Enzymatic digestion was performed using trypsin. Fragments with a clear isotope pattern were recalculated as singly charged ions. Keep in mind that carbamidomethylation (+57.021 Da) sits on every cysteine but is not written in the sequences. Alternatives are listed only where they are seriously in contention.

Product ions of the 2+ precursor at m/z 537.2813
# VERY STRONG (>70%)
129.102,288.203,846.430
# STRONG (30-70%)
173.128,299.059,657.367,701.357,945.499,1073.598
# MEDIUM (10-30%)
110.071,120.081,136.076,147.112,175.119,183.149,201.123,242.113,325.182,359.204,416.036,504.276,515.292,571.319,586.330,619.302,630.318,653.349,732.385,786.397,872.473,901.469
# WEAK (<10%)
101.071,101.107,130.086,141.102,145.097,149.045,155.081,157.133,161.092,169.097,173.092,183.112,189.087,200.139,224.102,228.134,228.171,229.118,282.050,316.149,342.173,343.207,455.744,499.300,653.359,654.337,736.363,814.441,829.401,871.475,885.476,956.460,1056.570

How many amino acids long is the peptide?
Length: 11 residues.

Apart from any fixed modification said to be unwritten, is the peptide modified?
None.

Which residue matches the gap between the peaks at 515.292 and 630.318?
Gap 115.026: aspartate (D), residue mass 115.027.

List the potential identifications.
ATSLADGVPSR
Est. probability: 0.99

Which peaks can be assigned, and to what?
{"a2": 145.097, "b2-H2O": 155.081, "b2": 173.092, "y1": 175.119, "b3-H2O": 242.113, "y3-NH3": 342.173, "y3": 359.204, "y5": 515.292, "y6": 630.318, "y7": 701.357, "y8": 814.441, "y9": 901.469}